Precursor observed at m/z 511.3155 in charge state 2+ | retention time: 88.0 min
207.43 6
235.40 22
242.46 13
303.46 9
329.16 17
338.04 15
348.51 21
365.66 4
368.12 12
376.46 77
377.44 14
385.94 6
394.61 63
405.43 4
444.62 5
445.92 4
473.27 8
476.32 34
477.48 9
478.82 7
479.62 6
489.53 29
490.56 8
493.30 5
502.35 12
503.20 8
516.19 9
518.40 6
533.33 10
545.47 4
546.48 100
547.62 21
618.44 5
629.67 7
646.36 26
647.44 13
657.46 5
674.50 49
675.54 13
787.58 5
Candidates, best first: {"YAIQGLK[TMT6plex]": 0.98}
Calculated monoisotopic mass: 1020.6171 Da
Precursor mass error: -0.6 ppm
Bond coverage: 5 of 6
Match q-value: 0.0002
Protein match: Matrix metalloproteinase-14 (Mmp14, P53690)
Organism: Mus musculus
Measured neutral mass: 1020.616 Da
Order not fixed by the main ion series: Y1-A2
Interpreted peaks: 546.48: y3, 376.46: y1, 394.61: y5²⁺, 674.50: y4, 476.32: b4, 489.53: y2, 646.36: b6, 235.40: b2, 547.62: y3 M+1, 348.51: b3, 338.04: y4²⁺, 377.44: y1 M+1, 675.54: y4 M+1, 647.44: b6 M+1, 502.35: parent-H2O²⁺, 533.33: b5, 516.19: b5-NH3, 477.48: b4 M+1, 490.56: y2 M+1, 657.46: y4-NH3, 787.58: y5, 618.44: a6

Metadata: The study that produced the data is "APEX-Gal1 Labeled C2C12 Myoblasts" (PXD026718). The sample originates from Mus musculus. The study looks for cell-surface interaction partners of the glycan binding protein galectin-1 in mouse myoblasts, since these interactions influence myogenic differentiation. A proximity labeling (APEX) galectin-1 construct biotinylated nearby proteins, which were enriched on streptavidin and quantified by TMT-multiplexed LC-MS/MS. Sample conditions: strain: C2C12; material: myoblast cells; treatment: APEX-galectin-1 proximity labeling; extract: streptavidin enrichment of biotinylated proteins. Digested with trypsin. Measured on Orbitrap Fusion (CID). Expect fragment mass errors of up to 0.5 m/z.